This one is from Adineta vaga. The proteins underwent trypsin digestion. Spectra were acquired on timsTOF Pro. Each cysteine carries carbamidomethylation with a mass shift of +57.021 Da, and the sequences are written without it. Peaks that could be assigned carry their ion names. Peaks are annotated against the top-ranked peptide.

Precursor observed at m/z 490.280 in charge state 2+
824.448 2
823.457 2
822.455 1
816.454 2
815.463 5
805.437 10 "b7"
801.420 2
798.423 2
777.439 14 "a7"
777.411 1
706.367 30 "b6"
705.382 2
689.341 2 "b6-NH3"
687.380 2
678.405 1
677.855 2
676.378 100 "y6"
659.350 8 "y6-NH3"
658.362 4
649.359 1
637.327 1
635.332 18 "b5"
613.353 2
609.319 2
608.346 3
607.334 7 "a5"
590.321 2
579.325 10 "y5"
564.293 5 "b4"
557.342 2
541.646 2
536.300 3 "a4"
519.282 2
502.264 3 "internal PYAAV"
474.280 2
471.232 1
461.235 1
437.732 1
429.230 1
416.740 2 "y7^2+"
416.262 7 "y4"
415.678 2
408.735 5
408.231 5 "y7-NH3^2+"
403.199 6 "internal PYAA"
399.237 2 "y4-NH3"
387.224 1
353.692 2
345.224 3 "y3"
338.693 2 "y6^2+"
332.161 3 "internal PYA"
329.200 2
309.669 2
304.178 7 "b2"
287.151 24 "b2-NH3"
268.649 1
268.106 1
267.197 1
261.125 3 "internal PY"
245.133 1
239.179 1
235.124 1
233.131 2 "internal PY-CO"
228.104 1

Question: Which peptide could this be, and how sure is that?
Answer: {"FRPYAAVR": "99%"}

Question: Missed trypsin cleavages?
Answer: There are none.